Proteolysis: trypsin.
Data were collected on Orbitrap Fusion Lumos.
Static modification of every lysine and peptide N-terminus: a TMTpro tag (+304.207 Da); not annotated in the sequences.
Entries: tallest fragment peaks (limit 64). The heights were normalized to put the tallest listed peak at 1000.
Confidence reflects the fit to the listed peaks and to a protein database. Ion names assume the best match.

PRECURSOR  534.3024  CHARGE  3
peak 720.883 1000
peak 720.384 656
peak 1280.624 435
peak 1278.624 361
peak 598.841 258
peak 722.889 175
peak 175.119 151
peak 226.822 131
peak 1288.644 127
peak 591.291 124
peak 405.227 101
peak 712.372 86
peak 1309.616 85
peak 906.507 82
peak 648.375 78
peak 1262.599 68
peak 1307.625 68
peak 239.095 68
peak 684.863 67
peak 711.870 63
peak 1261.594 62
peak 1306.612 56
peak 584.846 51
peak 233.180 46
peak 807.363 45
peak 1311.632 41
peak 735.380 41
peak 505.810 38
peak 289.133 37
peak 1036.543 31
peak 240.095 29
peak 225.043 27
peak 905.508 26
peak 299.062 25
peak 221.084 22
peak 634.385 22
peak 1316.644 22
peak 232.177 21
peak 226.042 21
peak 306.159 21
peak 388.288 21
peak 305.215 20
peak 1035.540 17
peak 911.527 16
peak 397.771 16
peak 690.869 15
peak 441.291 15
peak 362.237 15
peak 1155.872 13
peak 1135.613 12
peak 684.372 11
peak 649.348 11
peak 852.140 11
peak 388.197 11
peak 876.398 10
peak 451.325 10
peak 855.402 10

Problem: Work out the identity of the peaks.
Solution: 175.119: y1 | 289.133: y2-NH3 | 305.215: intact tag | 306.159: y2 | 362.237: b1 | 388.197: y3-NH3 | 397.771: b2^2 | 405.227: y3 | 441.291: b3^2 | 505.810: b4^2 | 591.291: y5 | 598.841: b6^2 | 648.375: b7^2 | 807.363: y7

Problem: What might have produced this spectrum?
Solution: GKSEGEVMR, 99%

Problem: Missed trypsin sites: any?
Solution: 1, located after K2.

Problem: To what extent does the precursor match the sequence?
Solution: By calculation the m/z is 534.3039, which means an error of -2.9 ppm.

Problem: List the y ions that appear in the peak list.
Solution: y1, y2, y3, y5 and y7.

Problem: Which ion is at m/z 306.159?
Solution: m/z 306.159 is assigned as y2, that is, the last 2 residues (MR), charge 1+.